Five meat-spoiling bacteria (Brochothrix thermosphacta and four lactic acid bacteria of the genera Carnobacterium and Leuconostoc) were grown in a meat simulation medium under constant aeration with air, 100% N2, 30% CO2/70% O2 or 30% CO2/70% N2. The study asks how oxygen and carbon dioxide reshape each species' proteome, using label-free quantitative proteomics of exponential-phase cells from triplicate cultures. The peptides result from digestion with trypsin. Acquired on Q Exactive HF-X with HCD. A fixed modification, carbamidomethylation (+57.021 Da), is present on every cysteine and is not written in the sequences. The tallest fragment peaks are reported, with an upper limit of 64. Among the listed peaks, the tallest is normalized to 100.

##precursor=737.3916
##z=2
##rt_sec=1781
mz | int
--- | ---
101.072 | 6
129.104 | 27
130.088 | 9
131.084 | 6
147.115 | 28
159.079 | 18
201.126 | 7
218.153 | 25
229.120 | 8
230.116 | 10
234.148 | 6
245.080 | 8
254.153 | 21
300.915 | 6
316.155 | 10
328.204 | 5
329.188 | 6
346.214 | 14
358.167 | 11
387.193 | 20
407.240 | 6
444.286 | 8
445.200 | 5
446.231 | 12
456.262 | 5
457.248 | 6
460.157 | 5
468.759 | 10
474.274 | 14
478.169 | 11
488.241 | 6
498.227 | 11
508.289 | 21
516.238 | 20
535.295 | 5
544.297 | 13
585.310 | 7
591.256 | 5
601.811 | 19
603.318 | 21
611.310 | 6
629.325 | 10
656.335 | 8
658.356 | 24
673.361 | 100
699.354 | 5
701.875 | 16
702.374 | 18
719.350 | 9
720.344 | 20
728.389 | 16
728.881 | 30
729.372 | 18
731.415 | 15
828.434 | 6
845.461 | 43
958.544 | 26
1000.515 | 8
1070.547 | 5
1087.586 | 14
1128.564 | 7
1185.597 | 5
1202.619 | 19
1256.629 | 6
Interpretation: ASLDEINKEQQAK
Reliability: near certain, 99%
Mods: none | Molecular formula: C61H104N18O24 | Error: +14.6 ppm | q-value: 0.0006 | Species: Carnobacterium maltaromaticum | Neutral mass: 1472.769 Da | Cleavage: one end was not made by the enzyme
Assigned peaks: 147.12: y1 +K, 218.15: y2 +A, 346.21: y3 +Q, 474.27: y4 +Q, 603.32: y5 +E, 731.42: y6 +K, 845.46: y7 +N, 958.54: y8 +I, 1087.59: y9 +E, 544.30: y9²⁺, 1202.62: y10 +D, 601.81: y10²⁺, 658.36: y11²⁺ +L, 701.88: y12²⁺ +S, 159.08: b2 +AS, 387.19: b4 +LD, 516.24: b5 +E, 629.33: b6 +I, 1000.52: b9 +NKE, 1128.56: b10 +Q, 1256.63: b11 +Q, 129.10: y1-H2O, 130.09: y1-NH3, 201.13: y2-NH3, 328.20: y3-H2O, 329.19: y3-NH3, 456.26: y4-H2O, 457.25: y4-NH3, 585.31: y5-H2O, 828.43: y7-NH3, 535.30: y9-H2O²⁺, 1185.60: y10-NH3, 254.15: b3-H2O, 498.23: b5-H2O, 611.31: b6-H2O, 131.08: a2, 488.24: a5, 728.39: prec-H2O²⁺, 728.88: prec-NH3²⁺, 229.12: internal-LD, 245.08: internal-DE, 316.16: internal-SLD, 358.17: internal-LDE, 445.20: internal-SLDE, 101.07: imm Q, 702.37: y12²⁺+i